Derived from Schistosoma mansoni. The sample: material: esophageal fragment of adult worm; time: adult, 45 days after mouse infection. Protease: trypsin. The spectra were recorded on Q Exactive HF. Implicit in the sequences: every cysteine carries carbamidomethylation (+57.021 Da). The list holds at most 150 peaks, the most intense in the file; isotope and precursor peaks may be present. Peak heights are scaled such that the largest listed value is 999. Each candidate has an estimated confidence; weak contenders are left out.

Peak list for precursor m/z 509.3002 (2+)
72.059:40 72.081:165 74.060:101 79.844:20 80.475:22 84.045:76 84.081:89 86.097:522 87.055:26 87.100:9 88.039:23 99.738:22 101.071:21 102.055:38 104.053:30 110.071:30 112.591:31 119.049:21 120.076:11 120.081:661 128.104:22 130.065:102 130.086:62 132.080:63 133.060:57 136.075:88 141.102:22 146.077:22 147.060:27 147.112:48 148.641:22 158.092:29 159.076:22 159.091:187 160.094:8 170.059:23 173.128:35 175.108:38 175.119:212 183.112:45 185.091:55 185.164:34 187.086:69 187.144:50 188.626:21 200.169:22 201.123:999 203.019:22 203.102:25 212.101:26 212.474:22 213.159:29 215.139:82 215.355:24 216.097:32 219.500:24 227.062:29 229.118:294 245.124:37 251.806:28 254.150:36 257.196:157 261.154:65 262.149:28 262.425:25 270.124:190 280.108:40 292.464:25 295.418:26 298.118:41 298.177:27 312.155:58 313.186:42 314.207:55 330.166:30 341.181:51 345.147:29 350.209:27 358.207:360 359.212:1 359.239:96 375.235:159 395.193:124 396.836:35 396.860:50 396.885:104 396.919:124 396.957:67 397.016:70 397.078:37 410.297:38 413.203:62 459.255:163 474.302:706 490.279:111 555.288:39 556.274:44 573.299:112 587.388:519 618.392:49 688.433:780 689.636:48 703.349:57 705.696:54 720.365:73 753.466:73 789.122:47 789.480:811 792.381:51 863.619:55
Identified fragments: 175.119 (y1 +R), 262.149 (y2 +S), 375.235 (y3 +L), 474.302 (y4 +V), 587.388 (y5 +I), 688.433 (y6 +T), 789.480 (y7 +T), 229.118 (b2 +DL), 330.166 (b3 +T), 158.092 (y1-NH3), 245.124 (y2-NH3), 358.207 (y3-NH3), 312.155 (b3-H2O), 413.203 (b4-H2O), 88.039 (a1), 201.123 (a2), 175.108 (int(TT-CO)), 185.091 (int(TT-H2O)), 185.164 (int(IV-CO)), 187.144 (int(LT-CO)), 203.102 (int(TT)), 213.159 (int(IV)), 215.139 (int(LT)), 314.207 (int(TIV)), 72.081 (Imm-V), 74.060 (Imm-T), 86.097 (Imm-L/I), 87.100 (Imm-L/I 13C), 359.212 (y3-NH3 13C)
Candidate peptides: {"DLTTIVLSR": "confident"}
Modifications: none
Molecular formula: C44H80N12O15
Theoretical neutral mass: 1016.5866 Da
Mass error: -0.7 ppm
Share of listed intensity explained: 57%
Backbone bonds with an ion: 7 of 8
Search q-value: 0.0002
Species: Schistosoma mansoni
Residues the ladder does not order: D1-L2